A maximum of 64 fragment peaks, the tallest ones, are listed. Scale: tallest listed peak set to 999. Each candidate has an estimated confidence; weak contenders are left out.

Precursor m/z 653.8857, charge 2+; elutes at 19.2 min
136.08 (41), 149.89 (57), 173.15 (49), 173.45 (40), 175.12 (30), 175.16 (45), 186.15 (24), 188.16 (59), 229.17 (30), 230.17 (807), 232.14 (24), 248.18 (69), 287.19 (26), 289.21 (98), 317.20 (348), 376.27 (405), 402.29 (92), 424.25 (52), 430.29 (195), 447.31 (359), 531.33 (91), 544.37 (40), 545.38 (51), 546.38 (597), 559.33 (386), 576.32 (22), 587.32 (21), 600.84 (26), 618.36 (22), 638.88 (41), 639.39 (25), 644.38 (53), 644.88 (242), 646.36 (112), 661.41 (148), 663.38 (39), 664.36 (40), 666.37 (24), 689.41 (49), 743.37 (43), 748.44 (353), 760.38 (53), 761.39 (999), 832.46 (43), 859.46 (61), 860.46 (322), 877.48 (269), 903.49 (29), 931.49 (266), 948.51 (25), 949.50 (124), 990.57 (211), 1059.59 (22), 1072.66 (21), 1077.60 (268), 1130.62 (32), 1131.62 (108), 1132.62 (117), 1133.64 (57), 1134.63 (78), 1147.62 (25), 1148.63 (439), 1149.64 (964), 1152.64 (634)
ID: [+229.1629]-SLESDVAK[+229.1629] (0.99)
Modifications: a TMT 6/10/11-plex tag on the N-terminus and a TMT 6/10/11-plex tag on K8 | Formula: C51[13C]8H101N11[15N]2O19 | Calculated mass: 1305.7546 Da | Share of listed intensity explained: 62% | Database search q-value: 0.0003 | Measured neutral mass: 1305.757 Da | Order taken from the database: none
Ions assigned: 230.17 [whole tag], 289.21 [a1], 317.20 [b1], 376.27 [y1], 402.29 [a2], 430.29 [b2], 447.31 [y2], 531.33 [a3], 546.38 [y3], 559.33 [b3], 644.38 [y4-NH3], 644.88 [prec-H2O++], 646.36 [b4], 661.41 [y4], 748.44 [y5], 761.39 [b5], 832.46 [a6], 860.46 [b6], 877.48 [y6], 903.49 [a7], 931.49 [b7], 990.57 [y7]

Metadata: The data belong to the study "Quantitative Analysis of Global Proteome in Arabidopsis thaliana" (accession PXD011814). Derived from Arabidopsis thaliana. Recorded for this sample: material: seedling. Digest: trypsin. How were the spectra acquired? On Q Exactive, using HCD.